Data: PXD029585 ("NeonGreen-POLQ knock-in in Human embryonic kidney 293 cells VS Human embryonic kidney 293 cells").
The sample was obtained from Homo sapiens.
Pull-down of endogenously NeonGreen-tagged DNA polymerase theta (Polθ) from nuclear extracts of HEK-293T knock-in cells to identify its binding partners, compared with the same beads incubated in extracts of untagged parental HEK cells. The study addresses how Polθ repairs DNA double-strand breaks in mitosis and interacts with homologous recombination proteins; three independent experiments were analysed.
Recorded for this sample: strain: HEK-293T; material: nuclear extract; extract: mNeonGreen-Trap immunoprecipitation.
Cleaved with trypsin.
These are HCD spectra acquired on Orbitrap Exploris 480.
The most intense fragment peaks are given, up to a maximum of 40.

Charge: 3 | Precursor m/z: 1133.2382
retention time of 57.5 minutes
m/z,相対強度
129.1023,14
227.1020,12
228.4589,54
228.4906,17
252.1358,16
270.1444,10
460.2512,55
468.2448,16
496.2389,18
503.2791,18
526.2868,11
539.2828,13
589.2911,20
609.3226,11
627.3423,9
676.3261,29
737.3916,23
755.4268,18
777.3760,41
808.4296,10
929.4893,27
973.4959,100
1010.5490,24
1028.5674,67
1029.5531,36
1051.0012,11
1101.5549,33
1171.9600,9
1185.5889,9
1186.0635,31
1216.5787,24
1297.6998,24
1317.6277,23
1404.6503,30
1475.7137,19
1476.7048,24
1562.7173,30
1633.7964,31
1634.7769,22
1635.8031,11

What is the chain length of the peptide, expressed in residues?
Length: 33 residues.

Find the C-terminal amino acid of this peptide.
Residue: arginine (R).

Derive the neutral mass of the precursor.
3396.693 Da, where the mass equals 3 times (m/z − 1.00728).

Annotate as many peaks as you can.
{"227.10": "int(PE)", "252.14": "int(PTA-H2O)", "270.14": "int(PTA)", "460.25": "y4+", "468.24": "int(PELQ)", "496.24": "int(PTAPE)", "503.28": "b5+", "526.29": "int(PETVV)", "539.28": "int(PELQA)", "589.29": "y5+", "609.32": "int(PTAPEL)", "676.33": "y6+", "777.38": "y7+", "929.49": "b9+", "973.50": "y9+", "1010.55": "b10-H2O+", "1028.57": "b10+", "1051.00": "y20++", "1101.55": "y10+", "1185.59": "y23++", "1216.58": "y11+", "1297.70": "b13+", "1317.63": "y12+", "1404.65": "y13+", "1475.71": "y14+", "1476.70": "y14+ M+1", "1562.72": "y15+", "1633.80": "y16+"}

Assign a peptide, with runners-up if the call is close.
SSVKTPETVVPTAPELQASASTDQPVTSEPTSR
Estimated confidence: almost certain, 99%

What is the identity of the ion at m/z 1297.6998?
What appears at m/z 1297.6998 is b13+, namely the first 13 residues (SSVKTPETVVPTA), charge 1+.

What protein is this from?
Mediator of DNA damage checkpoint protein 1 (MDC1, Q14676), residues 1481 to 1513.

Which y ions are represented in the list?
y4, y5, y6, y7, y9, y10, y11, y12, y13, y14, y15, y16, y20 and y23.